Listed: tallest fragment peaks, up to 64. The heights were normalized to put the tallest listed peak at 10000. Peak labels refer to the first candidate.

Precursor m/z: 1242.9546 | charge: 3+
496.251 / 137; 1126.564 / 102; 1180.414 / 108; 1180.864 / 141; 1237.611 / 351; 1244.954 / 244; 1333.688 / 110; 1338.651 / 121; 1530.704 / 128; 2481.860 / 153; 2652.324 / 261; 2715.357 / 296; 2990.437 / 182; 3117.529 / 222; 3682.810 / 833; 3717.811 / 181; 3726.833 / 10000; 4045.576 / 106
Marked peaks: y9 = 1126.56 | b11 = 1333.69 | b24 = 2990.44 | y10-H2O = 1237.61 | prec = 3726.83
Likeliest peptide: VFDEFKPLVEEPQNLIK(carb)QNC(cam)ELFEQLGEYK
Chance of being right: 25%
Close rivals: (carb)-VFDEFKPLVEEPQNLIKQNC(cam)ELFEQLGEYK, 10%
Too few site-determining ions to place the modification firmly.

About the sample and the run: This one is from Homo sapiens. Proteins were subjected to digestion with trypsin. Instrument: maXis.